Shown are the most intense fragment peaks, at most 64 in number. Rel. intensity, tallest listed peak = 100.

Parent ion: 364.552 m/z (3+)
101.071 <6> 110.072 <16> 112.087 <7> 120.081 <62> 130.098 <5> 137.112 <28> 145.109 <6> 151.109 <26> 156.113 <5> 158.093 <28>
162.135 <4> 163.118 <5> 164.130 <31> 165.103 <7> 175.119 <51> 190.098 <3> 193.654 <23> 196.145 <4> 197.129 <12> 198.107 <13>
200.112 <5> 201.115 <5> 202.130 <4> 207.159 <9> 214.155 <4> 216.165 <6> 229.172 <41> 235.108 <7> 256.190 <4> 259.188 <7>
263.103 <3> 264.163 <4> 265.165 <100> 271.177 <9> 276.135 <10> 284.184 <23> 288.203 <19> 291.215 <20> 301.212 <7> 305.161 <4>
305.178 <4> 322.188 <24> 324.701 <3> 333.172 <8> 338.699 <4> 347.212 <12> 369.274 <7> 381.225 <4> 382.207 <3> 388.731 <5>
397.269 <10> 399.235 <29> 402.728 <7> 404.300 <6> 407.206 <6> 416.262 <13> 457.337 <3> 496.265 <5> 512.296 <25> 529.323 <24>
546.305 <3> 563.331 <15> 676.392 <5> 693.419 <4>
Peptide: (itraq4)-RIDFQIR
Posterior probability: 0.99
Chemical formula: C46[13C]3H82N15[15N]O12 | Monoisotopic mass: 1090.6369 Da | Cleavages seen: 5 of 6 | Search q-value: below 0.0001 | Protein: Tektin-5 (Tekt5, G5E8A8) | Position in protein: 235-241 | Organism: Mus musculus | Observed mass: 1090.634 Da
Annotated peaks: imm(Q) 101.071; imm(R-NH3) 112.087; imm(F) 120.081; whole tag 145.109; b1++ 151.109; y1-NH3 158.093; y1 175.119; int. DF-CO 235.108; int. DF 263.103; b3++ 265.165; y2-NH3 271.177; int. FQ 276.135; y2 288.203; b1 301.212; b4++ 338.699; b2-NH3 397.269; y3-NH3 399.235; b5++ 402.728; y3 416.262; b3-NH3 512.296; b3 529.323; y4-NH3 546.305; y4 563.331; b4 676.392

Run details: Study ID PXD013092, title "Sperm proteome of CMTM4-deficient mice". Sample source (organism): Mus musculus. The protein sample was treated with trypsin for digestion. The instrument was Q Exactive.